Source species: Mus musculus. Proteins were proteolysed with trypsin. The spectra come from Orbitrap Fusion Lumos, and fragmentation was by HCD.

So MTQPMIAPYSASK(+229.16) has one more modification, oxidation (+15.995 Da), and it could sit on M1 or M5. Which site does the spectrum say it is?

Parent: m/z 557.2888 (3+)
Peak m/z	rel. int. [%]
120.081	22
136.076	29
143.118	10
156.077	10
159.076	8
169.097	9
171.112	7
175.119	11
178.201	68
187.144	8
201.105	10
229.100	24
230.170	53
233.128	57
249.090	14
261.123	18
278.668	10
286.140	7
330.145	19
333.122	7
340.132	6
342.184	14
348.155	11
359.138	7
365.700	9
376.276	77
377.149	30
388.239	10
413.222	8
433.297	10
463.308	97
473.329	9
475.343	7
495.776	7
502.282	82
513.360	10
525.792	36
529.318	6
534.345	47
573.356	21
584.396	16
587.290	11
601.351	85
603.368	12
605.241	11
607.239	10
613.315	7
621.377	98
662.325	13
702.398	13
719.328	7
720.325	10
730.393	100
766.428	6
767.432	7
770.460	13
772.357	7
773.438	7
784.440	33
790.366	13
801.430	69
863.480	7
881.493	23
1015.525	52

Putting the modification on M1 matches b2 at 249.090 and b3 at 377.149; putting it on M5 does not. The modification resides on M1; written in full, M(+15.99)TQPMIAPYSASK(+229.16).

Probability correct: 0.99
Assigned peaks: 136.076 Imm-Y, 230.170 tag ion, 249.090 b2, 330.145 internal-PYS-18, 342.184 internal-PMI, 348.155 internal-PYS, 359.138 b3-18, 376.276 y1, 377.149 b3, 413.222 internal-PMIA, 463.308 y2, 534.345 y3, 603.368 y4-18, 605.241 b5, 621.377 y4, 766.428 y5-18, 784.440 y5, 863.480 y6-18, 881.493 y6